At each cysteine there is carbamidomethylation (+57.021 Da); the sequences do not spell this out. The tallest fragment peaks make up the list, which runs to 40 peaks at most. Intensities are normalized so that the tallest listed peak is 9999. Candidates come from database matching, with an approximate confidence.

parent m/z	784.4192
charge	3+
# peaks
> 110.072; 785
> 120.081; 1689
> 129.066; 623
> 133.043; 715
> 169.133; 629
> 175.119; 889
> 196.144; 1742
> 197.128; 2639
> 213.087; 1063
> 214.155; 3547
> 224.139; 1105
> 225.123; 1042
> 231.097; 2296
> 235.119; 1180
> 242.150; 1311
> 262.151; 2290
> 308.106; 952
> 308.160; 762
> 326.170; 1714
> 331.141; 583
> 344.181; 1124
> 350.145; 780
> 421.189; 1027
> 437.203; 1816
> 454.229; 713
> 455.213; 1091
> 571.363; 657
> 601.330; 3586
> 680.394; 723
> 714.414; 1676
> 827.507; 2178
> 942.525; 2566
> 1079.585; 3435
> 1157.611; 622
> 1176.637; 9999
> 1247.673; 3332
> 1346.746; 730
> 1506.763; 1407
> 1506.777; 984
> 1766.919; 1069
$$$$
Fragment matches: 175.119 y1, 262.151 y2, 601.330 y5, 714.414 y6, 942.525 y8, 1079.585 y9, 1176.637 y10, 1247.673 y11, 1346.746 y12, 1506.777 y13, 1766.919 y15, 242.150 b2, 224.139 b2-H2O, 225.123 b2-NH3, 326.170 b3-NH3, 454.229 b4-H2O, 455.213 b4-NH3, 680.394 b6-H2O, 1157.611 b10-H2O, 214.155 a2, 213.087 internal TE-H2O, 231.097 internal TE, 235.119 internal PH, 308.106 internal FC, 331.141 internal CVA, 344.181 internal LTE, 350.145 internal PHD, 421.189 internal LFC, 110.072 imm(H), 120.081 imm(F), 133.043 imm(C(cam))
Possible sequences:
* QLTEILFCVAPHDILPLESR (prob. 0.99)
Modified residues: only the fixed ones; Elemental formula: C106H171N27O31S; Theoretical neutral mass: 2350.2355 Da; Share of listed intensity explained: 81%; Bond coverage: 12 of 19

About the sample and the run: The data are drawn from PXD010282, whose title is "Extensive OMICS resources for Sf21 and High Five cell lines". Species in the dataset: Spodoptera frugiperda and Trichoplusia ni. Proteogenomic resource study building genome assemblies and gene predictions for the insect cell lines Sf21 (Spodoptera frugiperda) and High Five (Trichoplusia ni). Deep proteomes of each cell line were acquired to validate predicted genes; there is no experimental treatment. Experimental condition: strain: Sf21; material: cells; extract: tryptic peptides, high pH reversed-phase prefractionated; method: MaxQuant Andromeda peak list, HCD FTMS. Protease used: trypsin. Fragments with a clear isotope pattern were recalculated as singly charged ions.